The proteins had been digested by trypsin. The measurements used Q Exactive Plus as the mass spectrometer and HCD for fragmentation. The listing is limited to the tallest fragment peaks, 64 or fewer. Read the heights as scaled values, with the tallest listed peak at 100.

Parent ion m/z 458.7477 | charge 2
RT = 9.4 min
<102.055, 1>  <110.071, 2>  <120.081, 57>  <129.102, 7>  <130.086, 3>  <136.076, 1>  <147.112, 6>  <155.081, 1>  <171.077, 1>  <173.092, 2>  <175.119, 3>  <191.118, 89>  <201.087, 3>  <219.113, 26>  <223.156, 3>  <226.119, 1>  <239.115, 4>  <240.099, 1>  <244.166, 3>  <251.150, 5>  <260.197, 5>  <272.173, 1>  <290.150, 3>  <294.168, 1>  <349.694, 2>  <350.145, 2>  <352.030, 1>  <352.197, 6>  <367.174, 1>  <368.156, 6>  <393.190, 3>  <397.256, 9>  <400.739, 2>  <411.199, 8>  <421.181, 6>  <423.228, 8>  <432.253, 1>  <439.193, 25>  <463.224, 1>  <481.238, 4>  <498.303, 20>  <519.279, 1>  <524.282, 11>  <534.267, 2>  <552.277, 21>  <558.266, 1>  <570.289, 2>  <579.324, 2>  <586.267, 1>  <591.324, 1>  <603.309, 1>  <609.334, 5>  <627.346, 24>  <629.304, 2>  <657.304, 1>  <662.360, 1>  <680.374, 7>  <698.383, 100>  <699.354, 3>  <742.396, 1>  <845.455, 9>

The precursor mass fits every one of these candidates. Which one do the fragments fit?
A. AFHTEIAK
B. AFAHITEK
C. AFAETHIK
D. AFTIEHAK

C (AFAETHIK). Ion matches (b and y): 8 for A, 8 for B, 12 for C and 7 for D.

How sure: 0.99
Assignments: 698.38 is y6, 191.12 is a2, 120.08 is F immonium, 219.11 is b2, 439.19 is int(AETH), 627.35 is y5, 498.30 is y4, 845.46 is y7, 397.26 is y3, 423.23 is y7++, 129.10 is y1-H2O, 680.37 is y6-H2O, 368.16 is int(ETH), 352.20 is int(THI), 147.11 is y1, 251.15 is int(HI), 260.20 is y2, 609.33 is y5-H2O, 239.12 is int(TH), 481.24 is int(ETHI), 290.15 is b3, 201.09 is int(AE), 130.09 is y1-NH3, 223.16 is int(HI-CO), 349.69 is y6++, 350.15 is int(ETH-H2O), 173.09 is int(AE-CO), 629.30 is a6, 110.07 is H immonium, 657.30 is b6, 102.06 is E immonium